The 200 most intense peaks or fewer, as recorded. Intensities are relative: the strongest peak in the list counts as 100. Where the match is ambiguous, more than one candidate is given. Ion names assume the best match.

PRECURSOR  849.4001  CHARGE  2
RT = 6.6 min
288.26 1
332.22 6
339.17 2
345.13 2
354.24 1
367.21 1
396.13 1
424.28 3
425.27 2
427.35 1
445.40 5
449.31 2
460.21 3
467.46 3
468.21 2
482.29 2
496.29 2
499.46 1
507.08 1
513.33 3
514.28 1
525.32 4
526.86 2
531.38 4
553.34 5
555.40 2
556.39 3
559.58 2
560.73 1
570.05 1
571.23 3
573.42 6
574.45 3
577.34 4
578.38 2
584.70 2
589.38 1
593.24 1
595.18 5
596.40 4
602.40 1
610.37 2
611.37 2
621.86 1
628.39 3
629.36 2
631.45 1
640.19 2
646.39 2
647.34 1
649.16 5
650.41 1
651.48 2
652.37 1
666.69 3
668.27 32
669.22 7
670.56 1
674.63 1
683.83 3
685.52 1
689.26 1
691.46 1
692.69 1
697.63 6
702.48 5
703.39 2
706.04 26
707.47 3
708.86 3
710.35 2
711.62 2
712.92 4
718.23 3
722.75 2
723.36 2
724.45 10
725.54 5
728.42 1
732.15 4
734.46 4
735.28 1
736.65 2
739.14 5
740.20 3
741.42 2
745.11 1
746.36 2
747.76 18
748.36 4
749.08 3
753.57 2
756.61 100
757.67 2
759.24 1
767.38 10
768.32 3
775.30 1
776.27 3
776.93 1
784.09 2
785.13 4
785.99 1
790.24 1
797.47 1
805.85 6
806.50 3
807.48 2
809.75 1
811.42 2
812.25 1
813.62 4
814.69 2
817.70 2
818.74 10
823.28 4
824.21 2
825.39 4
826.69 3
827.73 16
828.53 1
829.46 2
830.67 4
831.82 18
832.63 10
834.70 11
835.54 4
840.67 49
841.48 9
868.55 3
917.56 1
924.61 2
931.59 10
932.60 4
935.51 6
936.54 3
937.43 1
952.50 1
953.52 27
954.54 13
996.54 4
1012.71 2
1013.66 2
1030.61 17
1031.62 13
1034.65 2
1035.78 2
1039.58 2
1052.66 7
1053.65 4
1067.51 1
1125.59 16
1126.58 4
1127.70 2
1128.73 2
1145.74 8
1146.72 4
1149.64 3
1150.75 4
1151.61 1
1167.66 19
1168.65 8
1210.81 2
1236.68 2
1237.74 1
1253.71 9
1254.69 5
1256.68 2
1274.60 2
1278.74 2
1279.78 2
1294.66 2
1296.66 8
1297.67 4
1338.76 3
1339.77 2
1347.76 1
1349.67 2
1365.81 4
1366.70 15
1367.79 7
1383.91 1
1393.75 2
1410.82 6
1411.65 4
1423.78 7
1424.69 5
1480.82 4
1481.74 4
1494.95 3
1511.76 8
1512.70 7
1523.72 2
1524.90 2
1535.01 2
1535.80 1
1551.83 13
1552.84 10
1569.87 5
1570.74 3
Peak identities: 332.22 is y4+; 445.40 is y5+; 513.33 is b5-H2O+; 531.38 is b5+; 555.40 is y6-H2O+; 556.39 is y6-NH3+; 573.42 is y6+; 668.27 is b6+; 669.22 is b6+ iso1; 702.48 is y7+; 703.39 is y7+ iso1; 706.04 is y13++; 756.61 is y14++; 767.38 is b7+; 768.32 is b7+ iso1; 840.67 is precursor-H2O++; 868.55 is b8+; 931.59 is y9+; 932.60 is y9+ iso1; 996.54 is b9+; 1030.61 is y10+; 1031.62 is y10+ iso1; 1125.59 is b10+; 1126.58 is b10+ iso1; 1149.64 is y11-H2O+; 1167.66 is y11+; 1168.65 is y11+ iso1; 1253.71 is b11+; 1254.69 is b11+ iso1; 1296.66 is y12+; 1297.67 is y12+ iso1; 1366.70 is b12+; 1367.79 is b12+ iso1; 1410.82 is y13+; 1411.65 is y13+ iso1; 1423.78 is b13+; 1424.69 is b13+ iso1; 1480.82 is b14+; 1481.74 is b14+ iso1; 1511.76 is y14+; 1512.70 is y14+ iso1; 1551.83 is b15+; 1552.84 is b15+ iso1
Candidates, best first:
- SVTNEDVTQEQLGGAK and a sodium ion in place of a proton (+21.982 Da), position not fixed by the fragments, probability 90%
From protein: Propionyl-CoA carboxylase beta chain, mitochondrial (Pccb, Q99MN9)

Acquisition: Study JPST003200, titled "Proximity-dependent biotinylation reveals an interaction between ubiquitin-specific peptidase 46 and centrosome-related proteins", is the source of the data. Organism: Mus musculus. Sample details: strain: Neuro2a; material: cells; treatment: biotin; extract: streptavidin pull-down, SDS-PAGE gel slice, in-gel trypsin digest; method: nanoLC C18, LTQ-Orbitrap Velos Pro, data-dependent CID. For digestion, trypsin was used. The fragment scans are low resolution (about ±0.5 m/z).